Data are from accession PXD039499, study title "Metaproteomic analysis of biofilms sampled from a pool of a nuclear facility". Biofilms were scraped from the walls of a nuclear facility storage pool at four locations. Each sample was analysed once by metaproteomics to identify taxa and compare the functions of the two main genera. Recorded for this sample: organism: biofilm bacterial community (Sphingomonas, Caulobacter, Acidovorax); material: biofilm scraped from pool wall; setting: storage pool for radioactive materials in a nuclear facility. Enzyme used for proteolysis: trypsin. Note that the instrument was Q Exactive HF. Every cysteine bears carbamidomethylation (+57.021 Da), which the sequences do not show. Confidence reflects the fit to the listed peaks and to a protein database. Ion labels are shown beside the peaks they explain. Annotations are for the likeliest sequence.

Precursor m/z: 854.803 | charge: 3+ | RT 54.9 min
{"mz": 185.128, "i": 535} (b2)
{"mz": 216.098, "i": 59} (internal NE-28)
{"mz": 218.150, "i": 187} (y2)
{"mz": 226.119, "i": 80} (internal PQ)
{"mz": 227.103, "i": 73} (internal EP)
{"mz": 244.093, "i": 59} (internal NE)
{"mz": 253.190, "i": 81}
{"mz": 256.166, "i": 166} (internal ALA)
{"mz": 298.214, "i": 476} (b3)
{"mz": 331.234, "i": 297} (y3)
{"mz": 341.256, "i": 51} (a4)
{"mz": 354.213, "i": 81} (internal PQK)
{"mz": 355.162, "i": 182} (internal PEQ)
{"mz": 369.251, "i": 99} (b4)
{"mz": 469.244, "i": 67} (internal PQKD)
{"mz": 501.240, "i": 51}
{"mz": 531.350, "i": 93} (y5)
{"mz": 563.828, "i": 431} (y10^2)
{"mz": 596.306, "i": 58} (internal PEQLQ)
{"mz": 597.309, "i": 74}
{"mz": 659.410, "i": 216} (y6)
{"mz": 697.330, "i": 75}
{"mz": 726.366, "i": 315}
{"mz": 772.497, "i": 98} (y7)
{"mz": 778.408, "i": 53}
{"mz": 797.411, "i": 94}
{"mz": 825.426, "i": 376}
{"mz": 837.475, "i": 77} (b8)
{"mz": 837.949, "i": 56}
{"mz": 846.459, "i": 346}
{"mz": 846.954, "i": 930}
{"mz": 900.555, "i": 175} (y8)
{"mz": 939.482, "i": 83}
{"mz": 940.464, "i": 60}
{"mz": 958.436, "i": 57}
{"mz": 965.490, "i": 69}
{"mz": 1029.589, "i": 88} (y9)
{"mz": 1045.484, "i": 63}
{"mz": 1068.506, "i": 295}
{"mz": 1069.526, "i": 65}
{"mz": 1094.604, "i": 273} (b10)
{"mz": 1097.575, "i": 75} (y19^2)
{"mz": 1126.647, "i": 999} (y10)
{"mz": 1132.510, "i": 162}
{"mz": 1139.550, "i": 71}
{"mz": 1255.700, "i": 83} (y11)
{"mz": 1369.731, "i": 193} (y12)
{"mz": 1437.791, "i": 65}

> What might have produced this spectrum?
IALAPQKDWAVNEPEQLQTVLAK
Conf.: confident

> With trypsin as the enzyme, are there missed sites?
Missed sites: 1, after K7.